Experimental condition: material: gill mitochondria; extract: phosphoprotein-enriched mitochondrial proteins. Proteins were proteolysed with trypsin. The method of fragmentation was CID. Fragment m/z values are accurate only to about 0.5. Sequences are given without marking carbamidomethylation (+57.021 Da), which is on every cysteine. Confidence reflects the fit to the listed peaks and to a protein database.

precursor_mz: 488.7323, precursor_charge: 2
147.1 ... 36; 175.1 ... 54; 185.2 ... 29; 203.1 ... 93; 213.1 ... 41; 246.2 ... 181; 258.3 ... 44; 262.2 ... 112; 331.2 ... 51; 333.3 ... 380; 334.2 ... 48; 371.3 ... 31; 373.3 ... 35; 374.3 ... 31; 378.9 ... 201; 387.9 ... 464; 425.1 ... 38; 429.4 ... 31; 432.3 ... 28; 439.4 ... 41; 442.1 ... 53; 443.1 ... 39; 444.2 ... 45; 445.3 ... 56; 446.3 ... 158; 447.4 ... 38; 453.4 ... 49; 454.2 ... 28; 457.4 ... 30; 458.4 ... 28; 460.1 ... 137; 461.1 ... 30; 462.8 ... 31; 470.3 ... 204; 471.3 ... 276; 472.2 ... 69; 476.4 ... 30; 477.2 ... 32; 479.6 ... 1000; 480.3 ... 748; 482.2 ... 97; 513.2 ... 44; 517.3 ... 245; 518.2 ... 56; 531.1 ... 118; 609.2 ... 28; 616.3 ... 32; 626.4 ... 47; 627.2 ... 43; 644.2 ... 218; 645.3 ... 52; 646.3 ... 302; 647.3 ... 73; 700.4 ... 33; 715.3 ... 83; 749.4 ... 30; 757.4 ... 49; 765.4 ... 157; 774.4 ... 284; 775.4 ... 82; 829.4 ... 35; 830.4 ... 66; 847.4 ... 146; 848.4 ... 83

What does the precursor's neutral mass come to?
That works out to 975.450 Da: (m/z − 1.00728) × 2.

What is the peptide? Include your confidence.
SDQEAIADK (prob. 99%)

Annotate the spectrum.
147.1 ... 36 [y1]; 175.1 ... 54 [a2]; 185.2 ... 29 [unassigned]; 203.1 ... 93 [b2]; 213.1 ... 41 [unassigned]; 246.2 ... 181 [unassigned]; 258.3 ... 44 [unassigned]; 262.2 ... 112 [y2]; 331.2 ... 51 [b3]; 333.3 ... 380 [y3]; 334.2 ... 48 [unassigned]; 371.3 ... 31 [unassigned]; 373.3 ... 35 [unassigned]; 374.3 ... 31 [unassigned]; 378.9 ... 201 [y7-H2O++]; 387.9 ... 464 [y7++]; 425.1 ... 38 [unassigned]; 429.4 ... 31 [unassigned]; 432.3 ... 28 [unassigned]; 439.4 ... 41 [unassigned]; 442.1 ... 53 [b4-H2O]; 443.1 ... 39 [unassigned]; 444.2 ... 45 [unassigned]; 445.3 ... 56 [unassigned]; 446.3 ... 158 [y4]; 447.4 ... 38 [y4 M+1]; 453.4 ... 49 [unassigned]; 454.2 ... 28 [unassigned]; 457.4 ... 30 [unassigned]; 458.4 ... 28 [unassigned]; 460.1 ... 137 [b4]; 461.1 ... 30 [b4 M+1]; 462.8 ... 31 [unassigned]; 470.3 ... 204 [unassigned]; 471.3 ... 276 [unassigned]; 472.2 ... 69 [unassigned]; 476.4 ... 30 [unassigned]; 477.2 ... 32 [unassigned]; 479.6 ... 1000 [prec-H2O++]; 480.3 ... 748 [unassigned]; 482.2 ... 97 [unassigned]; 513.2 ... 44 [b5-H2O]; 517.3 ... 245 [y5]; 518.2 ... 56 [y5 M+1]; 531.1 ... 118 [b5]; 609.2 ... 28 [unassigned]; 616.3 ... 32 [unassigned]; 626.4 ... 47 [unassigned]; 627.2 ... 43 [unassigned]; 644.2 ... 218 [b6]; 645.3 ... 52 [b6 M+1]; 646.3 ... 302 [y6]; 647.3 ... 73 [y6 M+1]; 700.4 ... 33 [unassigned]; 715.3 ... 83 [b7]; 749.4 ... 30 [unassigned]; 757.4 ... 49 [y7-NH3]; 765.4 ... 157 [unassigned]; 774.4 ... 284 [y7]; 775.4 ... 82 [y7 M+1]; 829.4 ... 35 [unassigned]; 830.4 ... 66 [b8]; 847.4 ... 146 [unassigned]; 848.4 ... 83 [unassigned]

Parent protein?
Essential for reactive oxygen species protein (A0A8W8NYL8), residues 172 to 180 (other genes whose proteins hold it: 4).

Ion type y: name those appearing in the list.
y1, y2, y3, y4, y5, y6 and y7.